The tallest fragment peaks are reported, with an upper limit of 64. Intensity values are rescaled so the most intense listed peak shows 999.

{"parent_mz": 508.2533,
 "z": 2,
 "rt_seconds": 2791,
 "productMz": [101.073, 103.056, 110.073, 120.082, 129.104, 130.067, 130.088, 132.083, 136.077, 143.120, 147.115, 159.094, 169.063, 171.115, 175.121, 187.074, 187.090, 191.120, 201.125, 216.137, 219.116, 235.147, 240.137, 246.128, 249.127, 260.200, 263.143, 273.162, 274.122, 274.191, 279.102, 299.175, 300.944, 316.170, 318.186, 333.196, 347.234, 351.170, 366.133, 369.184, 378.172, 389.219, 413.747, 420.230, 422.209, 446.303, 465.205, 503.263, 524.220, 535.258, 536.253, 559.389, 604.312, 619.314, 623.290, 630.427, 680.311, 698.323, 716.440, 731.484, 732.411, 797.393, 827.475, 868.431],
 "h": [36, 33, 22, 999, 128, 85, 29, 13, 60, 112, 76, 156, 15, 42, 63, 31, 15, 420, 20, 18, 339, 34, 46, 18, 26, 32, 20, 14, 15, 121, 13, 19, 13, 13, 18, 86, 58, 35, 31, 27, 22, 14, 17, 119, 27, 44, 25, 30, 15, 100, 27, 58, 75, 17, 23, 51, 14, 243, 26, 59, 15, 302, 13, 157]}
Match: FAVYDSWK [0.99]
Modifications: none | Chemical formula: C50H66N10O13 | Calculated monoisotopic mass: 1014.4811 Da | Precursor error: +10.8 ppm | Cleavages seen: 7 of 7 | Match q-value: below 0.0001
Fragment ions: 120.082 = immonium F, 191.120 = a2, 219.116 = b2, 797.393 = y6, 698.323 = y5, 868.431 = y7, 159.094 = immonium W, 129.104 = y1-H2O, 420.230 = y3, 143.120 = int AV-CO, 535.258 = y4, 333.196 = y2, 147.115 = y1, 136.077 = immonium Y, 171.115 = int AV, 235.147 = int VY-CO, 366.133 = int YDS, 130.088 = y1-NH3, 465.205 = int VYDS, 378.172 = int VYD, 263.143 = int VY, 246.128 = int SW-CO, 318.186 = b3, 274.122 = int SW, 680.311 = y5-H2O, 279.102 = int YD, 316.170 = y2-NH3
Likely also present: EGVTAIVSIK (2+), giving 187.074 = b2, 260.200 = y2, 347.234 = y3, 446.303 = y4, 559.389 = y5, 630.427 = y6

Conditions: Proteolytic enzyme: trypsin. The peptide ions were fragmented by HCD; the mass spectrometer was Q Exactive HF-X.